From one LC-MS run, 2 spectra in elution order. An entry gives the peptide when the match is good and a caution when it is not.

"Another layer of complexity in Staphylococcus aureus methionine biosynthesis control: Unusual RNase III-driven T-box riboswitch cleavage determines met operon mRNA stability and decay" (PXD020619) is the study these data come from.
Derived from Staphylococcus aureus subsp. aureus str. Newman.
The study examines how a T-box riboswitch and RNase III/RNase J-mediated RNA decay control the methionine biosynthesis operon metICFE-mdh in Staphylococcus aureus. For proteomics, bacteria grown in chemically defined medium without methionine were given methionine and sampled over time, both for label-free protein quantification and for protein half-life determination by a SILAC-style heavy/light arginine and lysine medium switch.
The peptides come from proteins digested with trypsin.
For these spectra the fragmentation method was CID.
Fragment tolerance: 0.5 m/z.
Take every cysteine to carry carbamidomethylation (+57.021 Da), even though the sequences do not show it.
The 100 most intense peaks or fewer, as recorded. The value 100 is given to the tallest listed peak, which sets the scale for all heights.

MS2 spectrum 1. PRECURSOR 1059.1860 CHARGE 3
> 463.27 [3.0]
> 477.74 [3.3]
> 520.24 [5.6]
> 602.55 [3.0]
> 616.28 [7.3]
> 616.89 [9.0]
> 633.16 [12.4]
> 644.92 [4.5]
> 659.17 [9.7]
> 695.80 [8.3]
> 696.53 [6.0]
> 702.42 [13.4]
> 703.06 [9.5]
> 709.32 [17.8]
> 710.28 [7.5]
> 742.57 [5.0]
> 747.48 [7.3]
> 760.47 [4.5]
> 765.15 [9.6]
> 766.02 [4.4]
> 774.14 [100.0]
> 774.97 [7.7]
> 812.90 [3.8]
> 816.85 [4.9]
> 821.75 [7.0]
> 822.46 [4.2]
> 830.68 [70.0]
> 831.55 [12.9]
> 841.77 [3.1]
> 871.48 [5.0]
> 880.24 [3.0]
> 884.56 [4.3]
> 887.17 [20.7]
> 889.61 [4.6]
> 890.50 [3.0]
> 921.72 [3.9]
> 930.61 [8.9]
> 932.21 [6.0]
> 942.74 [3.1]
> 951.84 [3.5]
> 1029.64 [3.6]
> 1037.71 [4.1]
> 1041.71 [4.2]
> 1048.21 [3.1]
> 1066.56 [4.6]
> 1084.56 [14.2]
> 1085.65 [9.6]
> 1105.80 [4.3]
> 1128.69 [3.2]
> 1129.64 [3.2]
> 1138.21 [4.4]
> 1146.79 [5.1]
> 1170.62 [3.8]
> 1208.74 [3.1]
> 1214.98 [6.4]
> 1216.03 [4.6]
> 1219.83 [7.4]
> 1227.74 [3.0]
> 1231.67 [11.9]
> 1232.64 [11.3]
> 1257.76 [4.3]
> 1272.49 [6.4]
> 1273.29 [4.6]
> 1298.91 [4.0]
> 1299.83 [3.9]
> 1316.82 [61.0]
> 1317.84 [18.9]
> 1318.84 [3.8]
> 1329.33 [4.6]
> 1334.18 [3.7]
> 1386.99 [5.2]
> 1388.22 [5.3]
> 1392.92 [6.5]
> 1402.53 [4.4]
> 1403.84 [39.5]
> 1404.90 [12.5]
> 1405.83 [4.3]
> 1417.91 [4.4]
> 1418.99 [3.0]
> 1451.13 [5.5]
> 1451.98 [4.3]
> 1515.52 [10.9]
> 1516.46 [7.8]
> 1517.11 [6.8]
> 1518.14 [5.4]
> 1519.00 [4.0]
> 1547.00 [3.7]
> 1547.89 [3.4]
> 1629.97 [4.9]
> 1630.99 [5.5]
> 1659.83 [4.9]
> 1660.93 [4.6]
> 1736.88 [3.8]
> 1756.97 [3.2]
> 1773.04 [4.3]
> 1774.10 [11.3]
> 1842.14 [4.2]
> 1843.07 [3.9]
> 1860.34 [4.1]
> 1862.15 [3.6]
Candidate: N(-nh3)NGGGHLNHSLFWELLSPNSEEKGTVVEK, unlikely, 30%; alternatively NN(-nh3)GGGHLNHSLFWELLSPNSEEKGTVVEK, unlikely, 30%; alternatively NNGGGHLN(-nh3)HSLFWELLSPNSEEKGTVVEK, unlikely, 15%
Ion assignments for the leading candidate:
- b14^2, 774.14
- b15^2, 830.68
- y12, 1316.82
- y13, 1403.84
- b16^2, 887.17
- y12 isotope, 1317.84
- b13^2, 709.32
- b11, 1084.56
- y13^2, 702.42
- y13 isotope, 1404.90
- b7, 633.16
- b12, 1231.67
- b12 isotope, 1232.64
- b28^2, 1515.52
- y12^2, 659.17
- b14-18^2 or y20^3, 765.15
- b11 isotope, 1085.65
- b17^2, 930.61
- y11, 1219.83
- b8, 747.48
- b6, 520.24
- y15 isotope, 1630.99
- y20^2, 1146.79
- y7-18, 742.57
- b15, 1659.83
- y15, 1629.97
- b11-18, 1066.56
- b15 isotope, 1660.93
- y8, 889.61
- y7, 760.47
- b16, 1773.04
- b9, 884.56
- b22^2, 1208.74
- y8 isotope, 890.50

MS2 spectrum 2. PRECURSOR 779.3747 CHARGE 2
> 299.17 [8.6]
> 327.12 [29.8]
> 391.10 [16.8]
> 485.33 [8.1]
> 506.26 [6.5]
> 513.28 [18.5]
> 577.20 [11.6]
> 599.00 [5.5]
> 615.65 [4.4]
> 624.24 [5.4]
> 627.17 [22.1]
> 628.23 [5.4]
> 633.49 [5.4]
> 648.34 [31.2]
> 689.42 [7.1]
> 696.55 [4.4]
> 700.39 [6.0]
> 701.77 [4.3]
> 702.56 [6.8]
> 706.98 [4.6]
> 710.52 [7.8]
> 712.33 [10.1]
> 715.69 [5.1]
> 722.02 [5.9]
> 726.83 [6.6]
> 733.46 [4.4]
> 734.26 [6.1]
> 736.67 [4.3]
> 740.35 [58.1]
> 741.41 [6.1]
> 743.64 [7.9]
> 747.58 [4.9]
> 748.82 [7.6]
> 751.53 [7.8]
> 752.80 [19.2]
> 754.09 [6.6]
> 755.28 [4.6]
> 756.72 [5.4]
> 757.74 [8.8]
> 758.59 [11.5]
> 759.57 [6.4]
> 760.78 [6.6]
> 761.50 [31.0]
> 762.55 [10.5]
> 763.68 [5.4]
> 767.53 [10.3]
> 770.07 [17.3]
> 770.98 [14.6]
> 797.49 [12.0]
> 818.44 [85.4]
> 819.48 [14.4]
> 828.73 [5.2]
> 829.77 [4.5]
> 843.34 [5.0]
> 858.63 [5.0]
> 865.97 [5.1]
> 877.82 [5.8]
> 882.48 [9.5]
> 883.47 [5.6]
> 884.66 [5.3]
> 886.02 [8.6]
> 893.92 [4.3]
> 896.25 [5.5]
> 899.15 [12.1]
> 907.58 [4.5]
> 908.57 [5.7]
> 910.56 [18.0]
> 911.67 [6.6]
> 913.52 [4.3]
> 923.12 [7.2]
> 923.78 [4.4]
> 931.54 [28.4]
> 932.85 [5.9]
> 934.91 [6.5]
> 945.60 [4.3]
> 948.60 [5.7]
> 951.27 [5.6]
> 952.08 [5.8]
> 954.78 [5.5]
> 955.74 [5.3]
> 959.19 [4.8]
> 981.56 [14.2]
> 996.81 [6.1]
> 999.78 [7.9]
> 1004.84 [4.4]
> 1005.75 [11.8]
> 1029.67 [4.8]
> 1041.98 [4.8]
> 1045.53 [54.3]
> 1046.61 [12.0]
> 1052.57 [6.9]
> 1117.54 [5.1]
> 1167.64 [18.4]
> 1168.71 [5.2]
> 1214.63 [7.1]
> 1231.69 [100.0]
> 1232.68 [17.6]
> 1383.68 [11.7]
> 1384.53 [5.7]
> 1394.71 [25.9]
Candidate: (+26)-HYWNIGIAADTDR, probable, 85%
Precursor error: -1.5 ppm | Matched intensity: 63%
Ion assignments:
- y11, 1231.69
- y8, 818.44
- b5, 740.35
- y10, 1045.53
- y6, 648.34
- y7, 761.50
- b2, 327.12
- y9, 931.54
- y12, 1394.71
- b4, 627.17
- b3, 513.28
- b10, 1167.64
- b7, 910.56
- y11 isotope, 1232.68
- y3, 391.10
- y8 isotope, 819.48
- b8, 981.56
- y10 isotope, 1046.61
- b6, 797.49
- b12, 1383.68
- y5, 577.20
- y7 isotope, 762.55
- a5, 712.33
- a7, 882.48
- a2, 299.17
- a3, 485.33
- y11-17, 1214.63
- b9, 1052.57
- b7 isotope, 911.67
- y4, 506.26
- b5 isotope, 741.41
- b12 isotope, 1384.53
- b4 isotope, 628.23
- b10 isotope, 1168.71
- y9-18, 913.52